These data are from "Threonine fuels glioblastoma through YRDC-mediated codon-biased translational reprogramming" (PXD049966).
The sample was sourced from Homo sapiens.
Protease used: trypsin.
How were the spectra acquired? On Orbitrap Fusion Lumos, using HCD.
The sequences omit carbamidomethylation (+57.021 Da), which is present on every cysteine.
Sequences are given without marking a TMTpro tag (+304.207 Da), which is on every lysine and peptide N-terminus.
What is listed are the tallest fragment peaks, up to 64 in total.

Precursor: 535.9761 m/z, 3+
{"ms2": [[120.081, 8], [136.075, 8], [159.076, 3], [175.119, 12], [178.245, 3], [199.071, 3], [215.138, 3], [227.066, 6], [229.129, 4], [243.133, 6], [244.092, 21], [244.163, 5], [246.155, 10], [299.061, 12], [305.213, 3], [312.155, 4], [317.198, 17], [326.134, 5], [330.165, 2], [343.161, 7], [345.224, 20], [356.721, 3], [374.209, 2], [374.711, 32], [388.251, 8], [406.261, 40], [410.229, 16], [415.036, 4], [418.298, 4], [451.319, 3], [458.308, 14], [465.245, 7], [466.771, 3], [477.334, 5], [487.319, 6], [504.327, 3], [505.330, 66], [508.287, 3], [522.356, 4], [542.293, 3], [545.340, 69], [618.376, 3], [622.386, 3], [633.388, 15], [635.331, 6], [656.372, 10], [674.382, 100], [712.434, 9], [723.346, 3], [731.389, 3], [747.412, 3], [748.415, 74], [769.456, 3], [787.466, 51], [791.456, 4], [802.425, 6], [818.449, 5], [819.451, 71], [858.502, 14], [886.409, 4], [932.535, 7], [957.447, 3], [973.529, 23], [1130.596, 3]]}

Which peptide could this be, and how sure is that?
TVQDALESLVAR, 99%

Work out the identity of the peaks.
y6 at 674.38, b4 at 748.42, b5 at 819.45, y5 at 545.34, b2 at 505.33, y7 at 787.47, b1 at 406.26, y9 at 973.53, int. QD at 244.09, y3 at 345.22, b3 at 633.39, y4 at 458.31, y8 at 858.50, y1 at 175.12, y2 at 246.16, y6-18 at 656.37, b6 at 932.54, int. VQD at 343.16, b5-17 at 802.43, b2-18 at 487.32, int. LE at 243.13, a2 at 477.33, int. LES-18 at 312.16, y2-17 at 229.13, a5 at 791.46, y7-18 at 769.46, b8-18 at 1130.60, b4-17 at 731.39, y10-18(2+) at 542.29, int. LE-28 at 215.14, cleaved tag at 305.21, int. LES at 330.17